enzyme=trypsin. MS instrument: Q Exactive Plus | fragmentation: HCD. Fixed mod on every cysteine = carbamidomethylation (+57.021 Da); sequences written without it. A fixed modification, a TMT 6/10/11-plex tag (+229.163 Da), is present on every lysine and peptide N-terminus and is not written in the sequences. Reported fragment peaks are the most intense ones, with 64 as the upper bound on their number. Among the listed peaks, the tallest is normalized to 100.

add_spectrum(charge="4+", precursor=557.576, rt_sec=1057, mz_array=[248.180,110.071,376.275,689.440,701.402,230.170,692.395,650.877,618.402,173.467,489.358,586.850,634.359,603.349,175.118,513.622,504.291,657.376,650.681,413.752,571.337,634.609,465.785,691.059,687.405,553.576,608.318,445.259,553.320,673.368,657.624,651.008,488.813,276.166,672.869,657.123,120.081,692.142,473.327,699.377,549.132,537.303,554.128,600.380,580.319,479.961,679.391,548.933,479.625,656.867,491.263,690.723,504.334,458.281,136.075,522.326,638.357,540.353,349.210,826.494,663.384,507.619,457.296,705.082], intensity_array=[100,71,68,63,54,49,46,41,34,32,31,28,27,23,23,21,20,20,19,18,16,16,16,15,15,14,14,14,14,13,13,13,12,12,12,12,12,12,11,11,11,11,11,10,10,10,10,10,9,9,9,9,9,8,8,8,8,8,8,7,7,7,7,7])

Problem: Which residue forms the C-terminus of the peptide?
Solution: That is lysine (K).

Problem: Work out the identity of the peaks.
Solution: 376.275 = y1 +K | 489.358 = y2 +I | 618.402 = y3 +E | 689.440 = y4 +A | 826.494 = y5 +H | 413.752 = y5 2+ | 458.281 = b2 +LN[+0.9840] | 465.785 = b4 2+ +KD | 522.326 = b5 2+ +L | 586.850 = b6 2+ +E | 650.877 = b7 2+ +Q | 701.402 = b8 2+ +T | 513.622 = b9 3+ +H | 537.303 = b10 3+ +A | 580.319 = b11 3+ +E | 692.395 = b8-H2O 2+ | 553.320 = precursor-NH3 4+ | 110.071 = imm(H) | 230.170 = whole tag | 553.576 = precursor-NH3 4+ isotope

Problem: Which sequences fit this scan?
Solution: LN[+0.9840]KDLEQTHAEIK, 95%